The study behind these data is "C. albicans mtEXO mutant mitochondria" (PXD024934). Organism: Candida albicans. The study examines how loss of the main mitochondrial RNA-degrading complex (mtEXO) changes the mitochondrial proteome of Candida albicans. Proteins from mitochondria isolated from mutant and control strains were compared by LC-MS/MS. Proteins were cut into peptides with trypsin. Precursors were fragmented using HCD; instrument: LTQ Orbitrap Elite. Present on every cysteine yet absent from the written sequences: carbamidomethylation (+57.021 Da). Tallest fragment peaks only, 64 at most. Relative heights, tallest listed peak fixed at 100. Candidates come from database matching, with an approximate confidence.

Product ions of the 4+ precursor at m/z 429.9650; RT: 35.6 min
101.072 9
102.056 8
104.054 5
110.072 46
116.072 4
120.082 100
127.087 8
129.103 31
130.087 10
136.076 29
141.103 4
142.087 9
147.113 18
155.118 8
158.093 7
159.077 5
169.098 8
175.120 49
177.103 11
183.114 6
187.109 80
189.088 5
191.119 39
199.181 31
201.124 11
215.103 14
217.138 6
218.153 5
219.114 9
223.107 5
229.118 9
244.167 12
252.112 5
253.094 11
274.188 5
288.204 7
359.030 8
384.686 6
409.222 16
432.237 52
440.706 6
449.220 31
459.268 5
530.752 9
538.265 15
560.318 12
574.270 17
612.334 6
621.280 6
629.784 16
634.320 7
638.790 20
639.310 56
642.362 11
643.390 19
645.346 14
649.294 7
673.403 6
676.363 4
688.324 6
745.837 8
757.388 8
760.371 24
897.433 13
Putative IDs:
#1 IIDVESYHDNNNKR [99%]
Modified residues: none
Chemical formula: C72H113N23O26
Monoisotopic mass: 1715.8227 Da
Precursor mass error: +4.8 ppm
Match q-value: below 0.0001
Protein match: F-actin-capping protein subunit alpha (CAP01, Q5A893)
Protein positions: 94-107
Taxon: Candida albicans
Measured neutral mass: 1715.831 Da
Matched peaks:
E immonium 102.056
H immonium 110.072
Y immonium 136.076
y1-NH3 158.093
y1 175.120
a2 199.181
y7-NH3++ 440.706
y7++ 449.220
y8++ 530.752
y9++ 574.270
y10-H2O++ 629.784
y10++ 638.790
y5 645.346
y11++ 688.324
y12++ 745.837
y6 760.371
y7 897.433